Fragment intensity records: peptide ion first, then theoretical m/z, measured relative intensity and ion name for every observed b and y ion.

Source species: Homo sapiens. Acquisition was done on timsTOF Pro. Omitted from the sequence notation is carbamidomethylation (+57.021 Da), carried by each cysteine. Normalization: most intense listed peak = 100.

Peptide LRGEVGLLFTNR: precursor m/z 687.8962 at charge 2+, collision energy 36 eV
456.257[100] (b4),327.214[67] (b3)
270.192[62] (b2),763.446[52] (y6)
919.536[46] (y8),612.346[38] (b6)
650.362[36] (y5),555.325[30] (b5)
537.278[26] (y4),820.468[25] (y7)
1200.674[25] (b11),1086.631[23] (b10)
390.210[21] (y3),725.430[21] (b7)
985.583[21] (b9),838.515[19] (b8)
1105.600[19] (y10)

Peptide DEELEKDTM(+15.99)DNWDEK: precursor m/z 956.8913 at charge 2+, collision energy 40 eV
577.262[100] (y4),391.182[95] (y3)
960.416[92] (b8),1054.415[55] (y8)
1107.451[54] (b9),806.332[52] (y6)
374.119[47] (b3),487.203[45] (b4)
1222.478[40] (b10),245.077[37] (b2)
1522.600[34] (b12),859.368[32] (b7)
276.155[28] (y2),691.305[26] (y5)
616.246[23] (b5)

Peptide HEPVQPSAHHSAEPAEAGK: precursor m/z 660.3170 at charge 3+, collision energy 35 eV
267.109[100] (b2),694.831[97] (y14^2)
859.416[94] (y9),704.324[89] (b13^2)
463.230[83] (b4),1133.533[82] (y11)
388.190[79] (b7^2),846.410[79] (b8)
688.341[64] (b6),856.921[41] (y17^2)
758.861[33] (y15^2)

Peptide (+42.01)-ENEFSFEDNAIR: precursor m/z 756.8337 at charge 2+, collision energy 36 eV
415.146[100] (b3),473.283[54] (y4)
717.353[49] (y6),1098.521[43] (y9)
286.103[35] (b2),288.203[29] (y2)
951.453[28] (y8),864.421[26] (y7)
359.240[24] (y3),1227.564[18] (y10)
1225.464[14] (b10),562.214[13] (b4)
588.310[5] (y5)

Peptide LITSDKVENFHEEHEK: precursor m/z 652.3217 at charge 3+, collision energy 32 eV
864.895[100] (y14^2),671.299[74] (y5)
413.214[65] (y3),770.855[53] (y12^2)
542.257[50] (y4),904.926[43] (b15^2)
814.371[40] (y13^2),713.341[32] (y11^2)
276.155[29] (y2),808.358[29] (y6)
921.437[28] (y15^2),227.175[26] (b2)
771.875[25] (b13^2),574.303[23] (b10^2)
757.445[22] (b7),478.217[22] (y7^2)
535.239[17] (y8^2),530.282[17] (b5)
642.833[16] (b11^2),404.683[15] (y6^2)
886.488[15] (b8),649.294[15] (y10^2)
599.760[14] (y9^2),1198.512[13] (y9)
840.405[13] (b14^2),1297.581[13] (y10)
658.377[11] (b6),328.223[7] (b3)
955.427[7] (y7),1000.531[4] (b9)
1069.470[4] (y8)